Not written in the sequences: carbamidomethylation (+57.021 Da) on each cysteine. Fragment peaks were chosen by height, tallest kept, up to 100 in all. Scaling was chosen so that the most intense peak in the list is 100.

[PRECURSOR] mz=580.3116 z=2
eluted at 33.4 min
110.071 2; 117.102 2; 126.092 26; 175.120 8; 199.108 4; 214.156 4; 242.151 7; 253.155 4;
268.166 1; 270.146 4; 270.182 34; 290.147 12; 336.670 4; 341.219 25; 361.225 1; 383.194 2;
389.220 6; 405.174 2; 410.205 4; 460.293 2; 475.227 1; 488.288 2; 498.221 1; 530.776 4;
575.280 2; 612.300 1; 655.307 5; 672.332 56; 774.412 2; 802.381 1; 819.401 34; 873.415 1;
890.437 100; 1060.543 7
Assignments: 175.120 is y1 +R, 290.147 is y2 +D, 405.174 is y3 +D, 575.280 is y4 +K[Acetyl], 672.332 is y5 +P, 336.670 is y5(2+), 819.401 is y6 +F, 410.205 is y6(2+), 890.437 is y7 +A, 1060.543 is y8 +K[Acetyl], 530.776 is y8(2+), 270.182 is b2 +VK[Acetyl], 341.219 is b3 +A, 488.288 is b4 +F, 655.307 is y5-NH3, 802.381 is y6-NH3, 873.415 is y7-NH3, 253.155 is b2-NH3, 460.293 is a4, 214.156 is internal K[Acetyl]A-CO, 242.151 is internal K[Acetyl]A, 268.166 is internal PK[Acetyl], 383.194 is internal PK[Acetyl]D, 389.220 is internal K[Acetyl]AF, 498.221 is internal PK[Acetyl]DD, 126.092 is immonium K(ac)-NH3
Top hit: VK[Acetyl]AFPK[Acetyl]DDR
ID confidence: very likely
Modifications: acetylation on K2 and acetylation on K6 | Precursor error: +4.6 ppm | Organism: Saccharomyces cerevisiae | Residues whose order the peaks leave open: none

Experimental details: The sample analysed here came from Saccharomyces cerevisiae. The proteins had been digested by trypsin. Setup: Orbitrap Eclipse, HCD.